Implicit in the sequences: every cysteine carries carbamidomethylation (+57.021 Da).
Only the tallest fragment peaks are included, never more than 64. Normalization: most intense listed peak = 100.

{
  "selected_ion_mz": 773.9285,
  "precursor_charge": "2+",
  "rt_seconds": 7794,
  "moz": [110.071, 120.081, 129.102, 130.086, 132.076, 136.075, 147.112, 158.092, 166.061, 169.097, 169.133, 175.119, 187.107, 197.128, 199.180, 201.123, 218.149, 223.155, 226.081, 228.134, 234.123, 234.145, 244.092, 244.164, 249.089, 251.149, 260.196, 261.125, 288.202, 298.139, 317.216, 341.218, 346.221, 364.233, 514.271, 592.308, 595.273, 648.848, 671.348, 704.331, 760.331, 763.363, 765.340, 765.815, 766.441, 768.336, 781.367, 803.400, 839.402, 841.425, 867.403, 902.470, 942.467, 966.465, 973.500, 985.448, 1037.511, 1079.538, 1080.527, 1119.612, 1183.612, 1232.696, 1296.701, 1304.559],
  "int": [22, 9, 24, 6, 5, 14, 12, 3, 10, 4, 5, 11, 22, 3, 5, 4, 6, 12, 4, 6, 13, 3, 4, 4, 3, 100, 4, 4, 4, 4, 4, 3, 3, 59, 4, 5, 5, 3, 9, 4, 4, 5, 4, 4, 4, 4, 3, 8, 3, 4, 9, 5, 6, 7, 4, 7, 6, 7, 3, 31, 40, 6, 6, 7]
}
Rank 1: LHIPADM[Oxidation]ISHVVAK
How sure: 90%
Alternative assignments: none in contention
Modifications: oxidation on M7
Elemental formula: C69H115N19O19S
Monoisotopic mass: 1545.8337 Da
Share of listed intensity explained: 57%
Interpreted peaks: 110.07 immonium H, 129.10 y1-H2O, 130.09 y1-NH3, 147.11 y1, 169.10 int(PA), 201.12 y2-NH3, 218.15 y2, 223.16 a2, 251.15 b2, 261.13 int(M[Oxidation]I), 317.22 y3, 346.22 b3-H2O, 364.23 b3, 592.31 y11(2+), 648.85 y12(2+), 1119.61 y11-CH4SO, 1183.61 y11, 1232.70 y12-CH4SO, 1296.70 y12

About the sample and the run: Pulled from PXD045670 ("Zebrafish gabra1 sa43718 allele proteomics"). The sample comes from Danio rerio. TCA precipitation, PreOmics iST tryptic digestion, C18 nanoLC (180 min gradient), Q Exactive Plus DDA top10 positive mode, label-free spectral counts. The sample: material: whole brain homogenate. Digestion of the proteins employed trypsin.